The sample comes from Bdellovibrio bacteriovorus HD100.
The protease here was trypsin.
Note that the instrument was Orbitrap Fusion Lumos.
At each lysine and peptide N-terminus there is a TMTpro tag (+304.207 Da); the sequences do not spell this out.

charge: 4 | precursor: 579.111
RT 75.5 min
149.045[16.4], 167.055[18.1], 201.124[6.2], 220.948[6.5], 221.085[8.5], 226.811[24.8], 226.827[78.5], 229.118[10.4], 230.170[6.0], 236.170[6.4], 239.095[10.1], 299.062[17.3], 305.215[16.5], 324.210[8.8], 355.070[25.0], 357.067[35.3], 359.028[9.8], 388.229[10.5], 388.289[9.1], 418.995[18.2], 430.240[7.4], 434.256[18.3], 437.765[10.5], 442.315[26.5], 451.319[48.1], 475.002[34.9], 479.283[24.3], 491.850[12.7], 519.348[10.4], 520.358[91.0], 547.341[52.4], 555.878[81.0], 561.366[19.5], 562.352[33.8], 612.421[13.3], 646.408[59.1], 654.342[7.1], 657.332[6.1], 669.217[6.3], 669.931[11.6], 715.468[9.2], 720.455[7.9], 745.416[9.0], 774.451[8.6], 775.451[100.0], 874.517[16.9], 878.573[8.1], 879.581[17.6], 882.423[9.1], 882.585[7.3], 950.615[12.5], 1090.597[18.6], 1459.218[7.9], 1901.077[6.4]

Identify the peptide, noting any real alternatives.
EIVEVTDLAGVKK - very high, 99%

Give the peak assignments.
451.319 y1
442.315 y2²⁺
491.850 y3²⁺
520.358 y4²⁺
555.878 y5²⁺
612.421 y6²⁺
669.931 y7²⁺
720.455 y8²⁺
434.256 b1
547.341 b2
646.408 b3
775.451 b4
874.517 b5
1090.597 b7
519.348 a2
201.124 internal VT
229.118 internal VE
305.215 intact tag